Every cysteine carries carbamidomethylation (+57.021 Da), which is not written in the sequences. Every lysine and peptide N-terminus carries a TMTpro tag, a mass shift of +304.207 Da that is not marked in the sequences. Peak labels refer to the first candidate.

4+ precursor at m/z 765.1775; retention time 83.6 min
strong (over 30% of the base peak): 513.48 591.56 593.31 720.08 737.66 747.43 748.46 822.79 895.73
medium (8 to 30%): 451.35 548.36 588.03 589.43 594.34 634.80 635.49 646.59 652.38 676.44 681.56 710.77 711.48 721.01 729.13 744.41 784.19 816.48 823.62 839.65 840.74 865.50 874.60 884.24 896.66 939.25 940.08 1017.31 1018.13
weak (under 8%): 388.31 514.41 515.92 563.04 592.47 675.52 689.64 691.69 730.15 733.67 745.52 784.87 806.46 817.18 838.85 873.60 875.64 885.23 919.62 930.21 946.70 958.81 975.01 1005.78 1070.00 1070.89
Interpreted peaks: 593.31 [y5], 513.48 [y6++ +K], 591.56 [y8++ +GV], 720.08 [y11++ +GLS], 784.19 [y12++ +Q], 884.24 [y14++ +SI], 1005.78 [y16++ +NE], 1070.00 [y17++ +E], 675.52 [b4], 806.46 [b5 +M], 919.62 [b6 +L], 895.73 [b14++], 939.25 [b15++ +S], 1017.31 [b17++ +GV], 737.66 [b11-H2O++], 594.34 [y5 13C]
Likeliest peptide: IVSAMLENESIQGLSGVKPTGYR [very strong, 99%]
Mods: only the fixed ones; Explained intensity: 36%; Backbone bonds with an ion: 11 of 22; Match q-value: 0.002; Precursor neutral mass: 3056.681 Da; Stretches of unproven order: I1-A4, N8-E9, S10-I11, G13-L14, G16-V17, P19-R23

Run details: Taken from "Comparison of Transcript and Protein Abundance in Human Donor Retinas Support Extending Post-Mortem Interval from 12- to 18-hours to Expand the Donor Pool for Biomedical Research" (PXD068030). The material is from Homo sapiens. Experimental condition: material: retina (macular punch inferior to fovea); mixed in multiplex: post-mortem interval 12 h and 18 h, 7 donors; fraction: high pH fraction 34% acetonitrile. Digestion of the proteins employed trypsin. Fragmentation was carried out by CID, with Orbitrap Eclipse as the instrument. Fragments were measured at unit resolution, so match them within 0.5 m/z.